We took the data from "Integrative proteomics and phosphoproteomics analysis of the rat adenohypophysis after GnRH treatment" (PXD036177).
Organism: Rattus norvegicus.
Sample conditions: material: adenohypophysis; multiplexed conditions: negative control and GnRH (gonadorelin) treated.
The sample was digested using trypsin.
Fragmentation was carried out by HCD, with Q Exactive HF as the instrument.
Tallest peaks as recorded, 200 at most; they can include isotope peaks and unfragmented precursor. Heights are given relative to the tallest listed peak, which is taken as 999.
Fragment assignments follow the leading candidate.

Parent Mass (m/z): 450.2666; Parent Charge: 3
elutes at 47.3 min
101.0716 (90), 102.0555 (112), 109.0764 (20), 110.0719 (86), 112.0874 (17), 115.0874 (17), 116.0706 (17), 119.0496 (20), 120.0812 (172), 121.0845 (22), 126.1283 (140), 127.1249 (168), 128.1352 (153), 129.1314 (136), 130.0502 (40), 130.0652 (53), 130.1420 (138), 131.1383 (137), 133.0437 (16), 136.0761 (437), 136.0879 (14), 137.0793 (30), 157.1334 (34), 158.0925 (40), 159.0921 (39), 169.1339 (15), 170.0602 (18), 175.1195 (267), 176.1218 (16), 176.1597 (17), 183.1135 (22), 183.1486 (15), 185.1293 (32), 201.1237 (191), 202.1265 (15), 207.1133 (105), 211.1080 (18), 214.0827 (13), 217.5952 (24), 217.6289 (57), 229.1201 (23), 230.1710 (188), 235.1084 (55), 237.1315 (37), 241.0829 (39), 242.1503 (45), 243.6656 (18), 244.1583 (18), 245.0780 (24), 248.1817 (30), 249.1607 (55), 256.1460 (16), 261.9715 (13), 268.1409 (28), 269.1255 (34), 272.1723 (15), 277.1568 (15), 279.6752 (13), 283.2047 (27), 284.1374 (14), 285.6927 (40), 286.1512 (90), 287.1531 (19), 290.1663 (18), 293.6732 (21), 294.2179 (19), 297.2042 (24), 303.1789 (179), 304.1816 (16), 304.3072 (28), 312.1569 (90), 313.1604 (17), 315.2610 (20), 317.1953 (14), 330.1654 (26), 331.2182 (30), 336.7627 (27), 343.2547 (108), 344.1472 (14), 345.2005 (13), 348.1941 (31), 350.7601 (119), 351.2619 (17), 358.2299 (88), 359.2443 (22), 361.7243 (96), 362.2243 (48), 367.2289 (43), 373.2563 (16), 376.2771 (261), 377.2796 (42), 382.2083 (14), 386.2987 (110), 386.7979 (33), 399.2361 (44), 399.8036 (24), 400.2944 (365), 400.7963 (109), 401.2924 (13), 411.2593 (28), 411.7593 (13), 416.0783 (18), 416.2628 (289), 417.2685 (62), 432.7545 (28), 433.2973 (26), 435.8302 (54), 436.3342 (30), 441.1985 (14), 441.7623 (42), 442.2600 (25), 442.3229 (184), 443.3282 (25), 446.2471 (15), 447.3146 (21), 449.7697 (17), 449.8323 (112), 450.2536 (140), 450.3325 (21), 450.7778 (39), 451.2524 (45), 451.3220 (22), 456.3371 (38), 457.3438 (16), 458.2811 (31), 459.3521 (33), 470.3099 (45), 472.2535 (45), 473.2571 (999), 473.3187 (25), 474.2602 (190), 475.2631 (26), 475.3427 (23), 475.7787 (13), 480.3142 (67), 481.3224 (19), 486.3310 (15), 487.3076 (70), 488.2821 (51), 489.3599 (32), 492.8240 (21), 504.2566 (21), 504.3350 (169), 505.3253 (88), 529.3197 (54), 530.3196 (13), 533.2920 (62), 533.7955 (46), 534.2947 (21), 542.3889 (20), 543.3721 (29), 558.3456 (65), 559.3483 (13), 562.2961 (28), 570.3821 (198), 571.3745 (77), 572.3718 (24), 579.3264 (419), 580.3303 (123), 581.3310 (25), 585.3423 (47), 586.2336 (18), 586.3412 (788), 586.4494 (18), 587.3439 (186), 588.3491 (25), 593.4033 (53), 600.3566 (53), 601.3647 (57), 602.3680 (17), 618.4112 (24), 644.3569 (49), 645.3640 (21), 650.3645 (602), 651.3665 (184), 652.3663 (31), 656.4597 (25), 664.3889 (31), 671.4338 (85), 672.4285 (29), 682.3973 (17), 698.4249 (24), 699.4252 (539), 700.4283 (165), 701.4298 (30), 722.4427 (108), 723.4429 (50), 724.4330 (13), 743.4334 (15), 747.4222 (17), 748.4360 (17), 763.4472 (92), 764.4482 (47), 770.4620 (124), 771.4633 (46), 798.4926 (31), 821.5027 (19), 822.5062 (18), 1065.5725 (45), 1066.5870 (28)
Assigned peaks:
101.0716,immonium Q
112.0874,immonium R-NH3
126.1283,reporter
127.1249,reporter
128.1352,reporter
129.1314,reporter
130.1420,reporter
131.1383,reporter
136.0761,immonium Y
137.0793,immonium Y isotope
157.1334,internal-LA-CO
158.0925,y1-NH3+
175.1195,y1+
176.1218,y1+ isotope
185.1293,internal-LA
201.1237,internal-DL-CO
202.1265,internal-DL-CO isotope
207.1133,internal-AY-CO
229.1201,internal-DL
230.1710,tag ion
235.1084,internal-AY
242.1503,internal-LQ
249.1607,internal-YL-CO
277.1568,internal-YL
286.1512,y2-NH3+
287.1531,y2-NH3+ isotope
290.1663,y4++
303.1789,y2+
304.1816,y2+ isotope
348.1941,internal-LAY
358.2299,b1+
399.2361,y3-NH3+
416.2628,y3+
417.2685,y3+ isotope
473.2571,b2+
474.2602,b2+ isotope
475.2631,b2+ 2nd isotope
558.3456,a3+
559.3483,a3+ isotope
562.2961,y4-NH3+
579.3264,y4+
580.3303,y4+ isotope
581.3310,y4+ 2nd isotope
586.3412,b3+
587.3439,b3+ isotope
588.3491,b3+ 2nd isotope
650.3645,y5+
651.3665,y5+ isotope
652.3663,y5+ 2nd isotope
671.4338,a4+
682.3973,b4-NH3+
699.4252,b4+
700.4283,b4+ isotope
701.4298,b4+ 2nd isotope
763.4472,y6+
764.4482,y6+ isotope
770.4620,b5+
771.4633,b5+ isotope
Candidates:
  (tmt)-QDLLAYLQR: 99%
Precursor mass error: +4.9 ppm
Bond coverage: 8 of 8
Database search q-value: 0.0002
Measured neutral mass: 1347.778 Da